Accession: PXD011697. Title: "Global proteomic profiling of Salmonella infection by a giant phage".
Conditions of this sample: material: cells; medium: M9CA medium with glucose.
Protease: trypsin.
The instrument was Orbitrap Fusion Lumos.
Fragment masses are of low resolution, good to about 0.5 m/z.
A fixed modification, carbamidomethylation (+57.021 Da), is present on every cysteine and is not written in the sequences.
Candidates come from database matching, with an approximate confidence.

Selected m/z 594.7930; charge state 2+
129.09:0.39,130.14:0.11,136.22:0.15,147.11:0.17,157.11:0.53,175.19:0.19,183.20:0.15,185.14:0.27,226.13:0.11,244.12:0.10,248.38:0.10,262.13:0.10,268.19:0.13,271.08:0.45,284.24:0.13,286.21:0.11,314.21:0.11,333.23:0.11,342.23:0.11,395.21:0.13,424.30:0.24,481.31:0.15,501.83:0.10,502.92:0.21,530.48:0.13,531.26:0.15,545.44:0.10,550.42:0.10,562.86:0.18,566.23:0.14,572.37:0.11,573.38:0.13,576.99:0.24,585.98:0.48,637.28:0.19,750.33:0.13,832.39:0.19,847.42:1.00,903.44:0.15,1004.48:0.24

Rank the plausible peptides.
{"GVNAPLASSCGR": "very high, 99%"}

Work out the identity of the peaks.
| m/z | ion |
|---|---|
| 129.09 | a2 |
| 157.11 | b2 |
| 175.19 | y1 |
| 271.08 | b3 |
| 314.21 | a4 |
| 342.23 | b4 |
| 424.30 | y8++ |
| 566.23 | y5 |
| 585.98 | parent-H2O++ |
| 637.28 | y6 |
| 750.33 | y7 |
| 847.42 | y8 |

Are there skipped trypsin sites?
Missed sites: 0.

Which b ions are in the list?
b2, b3 and b4.

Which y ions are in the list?
y1, y5, y6, y7 and y8.

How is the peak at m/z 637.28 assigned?
Ion: y6. m/z: 637.28. Corresponds to the last 6 residues (ASSCGR), charge 1+.